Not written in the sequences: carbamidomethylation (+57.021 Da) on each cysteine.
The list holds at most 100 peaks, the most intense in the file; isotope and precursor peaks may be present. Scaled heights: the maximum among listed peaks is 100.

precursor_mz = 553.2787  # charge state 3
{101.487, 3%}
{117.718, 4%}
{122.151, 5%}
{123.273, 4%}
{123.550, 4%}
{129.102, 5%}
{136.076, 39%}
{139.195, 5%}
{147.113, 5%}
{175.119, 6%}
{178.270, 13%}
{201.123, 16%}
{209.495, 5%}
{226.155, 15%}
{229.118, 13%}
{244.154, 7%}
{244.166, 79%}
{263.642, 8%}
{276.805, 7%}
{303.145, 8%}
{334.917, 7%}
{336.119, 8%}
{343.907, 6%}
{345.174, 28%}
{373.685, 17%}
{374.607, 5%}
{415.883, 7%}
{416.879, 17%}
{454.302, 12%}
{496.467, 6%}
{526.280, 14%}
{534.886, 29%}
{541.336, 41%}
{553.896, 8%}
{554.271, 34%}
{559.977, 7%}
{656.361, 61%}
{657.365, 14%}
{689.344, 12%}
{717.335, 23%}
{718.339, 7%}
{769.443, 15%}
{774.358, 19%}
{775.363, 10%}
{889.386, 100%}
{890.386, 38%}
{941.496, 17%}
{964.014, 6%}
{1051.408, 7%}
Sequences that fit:
- YRSFYGDLDSPLPK - near certain
Theoretical neutral mass: 1656.8148 Da
Precursor error: -0.3 ppm
Backbone bonds with an ion: 8 of 13
Protein: Microtubule cross-linking factor 3 (MTCL3, Q5TF21)
Organism: Homo sapiens
Measured neutral mass: 1656.814 Da
Matched peaks: 147.113 (y1), 244.166 (y2), 454.302 (y4), 541.336 (y5), 656.361 (y6), 769.443 (y7), 941.496 (y9), 717.335 (b5), 774.358 (b6), 889.386 (b7), 129.102 (y1-H2O), 226.155 (y2-H2O), 303.145 (b2-NH3), 689.344 (a5), 201.123 (int DL-CO), 229.118 (int DL), 336.119 (int YGD), 554.271 (int RSFY), 136.076 (Imm-Y), 657.365 (y6 13C), 718.339 (b5 13C), 775.363 (b6 13C), 890.386 (b7 13C)

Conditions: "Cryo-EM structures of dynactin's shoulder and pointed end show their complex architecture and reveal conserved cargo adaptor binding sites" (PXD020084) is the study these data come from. The sample derives from Homo sapiens. The digest was prepared with trypsin. Data were collected on Orbitrap Fusion Lumos.